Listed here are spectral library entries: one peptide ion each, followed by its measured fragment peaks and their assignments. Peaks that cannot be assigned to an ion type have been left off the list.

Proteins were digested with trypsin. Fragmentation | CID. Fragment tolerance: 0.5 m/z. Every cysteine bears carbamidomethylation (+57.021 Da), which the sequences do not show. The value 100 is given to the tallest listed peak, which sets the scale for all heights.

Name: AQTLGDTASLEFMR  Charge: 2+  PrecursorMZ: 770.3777
1341.5 [24] <y12+ isotope>
1340.5 [24] <y12+>
1240.5 [21] <y11+ isotope>
1239.5 [22] <y11+>
1127.4 [52] <y10+ isotope>
1126.4 [69] <y10+>
1069.4 [22] <y9+>
955.4 [15] <y8+ isotope>
954.4 [25] <y8+>
853.3 [27] <y7+>
783.3 [28] <y6+ isotope>
782.3 [53] <y6+>
761.5 [100] <precursor-H2O++>
758.3 [17] <b8+>
740.2 [31] <b8-H2O+>
695.2 [25] <y5+>
670.7 [34] <y12++>
583.2 [18] <y4+ isotope>
582.2 [48] <y4+>
453.1 [45] <y3+>
396.2 [19] <b4-H2O+>
ID confidence: very high

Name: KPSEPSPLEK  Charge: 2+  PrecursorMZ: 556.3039
984.5 [14] <y9+ isotope>
983.3 [17] <y9+>
965.3 [18] <b9+>
886.3 [9] <y8+>
836.1 [8] <b8+>
670.3 [15] <y6+>
546.9 [100] <precursor-H2O++>
521.1 [7] <b5-H2O+>
492.4 [22] <y9++>
486.1 [10] <y4+>
483.1 [14] <b9++ or y9-H2O++>
442.2 [7] <b4+>
226.2 [8] <b2+>
ID confidence: very high

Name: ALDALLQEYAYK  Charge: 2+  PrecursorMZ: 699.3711
1251.5 [28] <b11+>
1088.4 [28] <b10+>
1017.3 [24] <b9+>
915.3 [58] <y7+ isotope>
914.4 [100] <y7+>
855.3 [26] <b8+ isotope>
854.4 [37] <b8+>
801.3 [97] <y6+>
725.3 [23] <b7+>
674.2 [27] <y5+ isotope>
673.2 [70] <y5+>
607.4 [35] <y10++>
598.3 [24] <b6+ isotope>
597.3 [69] <b6+>
545.2 [27] <y4+ isotope>
544.2 [62] <y4+>
484.2 [67] <b5+>
381.2 [43] <y3+>
371.1 [38] <b4+>
310.1 [32] <y2+>
ID confidence: very high